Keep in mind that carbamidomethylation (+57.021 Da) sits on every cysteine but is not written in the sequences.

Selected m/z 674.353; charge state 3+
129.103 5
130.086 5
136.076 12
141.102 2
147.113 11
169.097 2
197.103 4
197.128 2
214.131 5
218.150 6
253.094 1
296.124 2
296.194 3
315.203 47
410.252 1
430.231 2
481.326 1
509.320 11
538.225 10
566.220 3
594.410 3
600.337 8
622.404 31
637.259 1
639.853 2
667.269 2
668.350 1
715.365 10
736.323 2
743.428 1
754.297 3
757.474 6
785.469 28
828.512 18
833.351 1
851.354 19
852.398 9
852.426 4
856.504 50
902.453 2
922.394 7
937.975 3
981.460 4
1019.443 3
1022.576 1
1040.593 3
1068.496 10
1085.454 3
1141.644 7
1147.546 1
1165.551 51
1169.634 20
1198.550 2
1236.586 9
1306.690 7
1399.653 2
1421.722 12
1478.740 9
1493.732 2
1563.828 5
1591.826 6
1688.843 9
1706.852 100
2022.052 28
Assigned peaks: y1 +K 147.113, y2 +A 218.150, y3 +P 315.203, y4 +D 430.231, y6 +GL 600.337, y7 +D 715.365, y8 +H 852.426, y9 +E 981.460, y10 +S 1068.496, y11 +P 1165.551, y12 +A 1236.586, y13 +Y 1399.653, b2 +GR 214.131, b4 +PV 410.252, b5 +V 509.320, b6 +L 622.404, b7 +Y 785.469, b8 +A 856.504, b10 +PS 1040.593, b11 +E 1169.634, b12 +H 1306.690, b13 +D 1421.722, b14 +G 1478.740, b15 +L 1591.826, b16 +D 1706.852, b17++ +P 902.453, b18++ +A 937.975, y1-H2O 129.103, y1-NH3 130.086, y11-H2O 1147.546, b2-NH3 197.103, b10-H2O 1022.576, b16-H2O 1688.843, a5 481.326, a6 594.410, a7 757.474, a8 828.512, a11 1141.644, a15 1563.828, precursor-H2O+++ 668.350, AP-CO internal 141.102, AP internal 169.097, PV internal 197.128, HD internal 253.094, PSEHD internal 566.220, immonium Y 136.076
Peptide: GRPVVLYAPSEHDGLDPAK
Assignment confidence: 0.99
Calculated mass: 2020.0378 Da
Intensity explained: 85%
Bond coverage: 16 of 18
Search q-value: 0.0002
Order taken from the database: G1-R2, P3-V4

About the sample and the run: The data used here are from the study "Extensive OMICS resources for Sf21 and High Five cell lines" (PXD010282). The study covers Spodoptera frugiperda and Trichoplusia ni. Recorded for this sample: strain: High Five; material: cells; extract: tryptic peptides, high pH reversed-phase prefractionated; method: MaxQuant Andromeda peak list, HCD FTMS. Digestion of the proteins employed trypsin. The peak lists were processed by MaxQuant, which moves fragments of known charge to their 1+ m/z.